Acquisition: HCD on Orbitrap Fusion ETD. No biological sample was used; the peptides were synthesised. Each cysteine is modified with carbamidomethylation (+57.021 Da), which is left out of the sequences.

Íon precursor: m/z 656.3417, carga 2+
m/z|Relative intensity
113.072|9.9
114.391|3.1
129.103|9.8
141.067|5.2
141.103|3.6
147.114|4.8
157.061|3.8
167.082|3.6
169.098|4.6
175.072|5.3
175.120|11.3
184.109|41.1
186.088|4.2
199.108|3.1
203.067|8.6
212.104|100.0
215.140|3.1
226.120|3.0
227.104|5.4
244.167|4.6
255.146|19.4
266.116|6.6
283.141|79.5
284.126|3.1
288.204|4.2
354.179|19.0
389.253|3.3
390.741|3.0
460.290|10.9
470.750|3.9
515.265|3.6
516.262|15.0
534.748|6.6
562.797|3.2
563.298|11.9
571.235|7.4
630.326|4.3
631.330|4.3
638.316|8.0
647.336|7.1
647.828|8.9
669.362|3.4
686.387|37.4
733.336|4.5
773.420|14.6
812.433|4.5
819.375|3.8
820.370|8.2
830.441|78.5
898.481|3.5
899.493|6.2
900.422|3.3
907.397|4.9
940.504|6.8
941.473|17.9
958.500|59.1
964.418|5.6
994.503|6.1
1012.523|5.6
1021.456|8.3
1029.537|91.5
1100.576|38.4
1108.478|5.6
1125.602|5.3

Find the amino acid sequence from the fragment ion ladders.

Precursor m/z = 656.3417, charge = 2+, neutral mass = 1310.669 Da.

y series | from C-terminus | start H2O + H+ (19.018):
y1 175.120: +156.102 = R
y2 288.204: +113.084 = L/I
y3 389.253: +101.049 = T
y4 460.290: +71.037 = A
y6 686.387: +226.097 = possibly E + P (order not shown)
y7 773.420: +87.033 = S
y8 830.441: +57.021 = G
y9 958.500: +128.059 = Q
y10 1029.537: +71.037 = A
y11 1100.576: +71.039 = A
Step from the last y ion to MH+: 211.10 = possibly N + P (order not shown)

b series from the N-terminal end, starting value H+ (1.007):
b1 141.067: +140.060 = N with the terminal +26.02
b2 212.104: +71.037 = A
b3 283.141: +71.037 = A
b4 354.179: +71.038 = A

Sequence with mass gaps: [+26.0157]-NAAAQGS<gap 226.097>ATLR. L = Leu or Ile.

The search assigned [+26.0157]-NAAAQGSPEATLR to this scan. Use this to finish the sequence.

226.097 = PE (calculated 226.095)
The whole peptide comes to 1310.658 Da, against 1310.669 measured.

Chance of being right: 0.90
Peaks accounted for: 175.120 y1, 288.204 y2, 389.253 y3, 460.290 y4, 686.387 y6, 773.420 y7, 830.441 y8, 958.500 y9, 1029.537 y10, 1100.576 y11, 141.067 b1, 212.104 b2, 283.141 b3, 354.179 b4, 669.362 y6-17, 812.433 y8-18, 941.473 y9-17, 470.750 y9-18^2, 266.116 b3-17, 113.072 a1, 184.109 a2, 255.146 a3, 647.336 prec-18^2, 647.828 prec-17^2, 186.088 QG internal, 199.108 PE-28 internal, 215.140 TL internal, 227.104 PE internal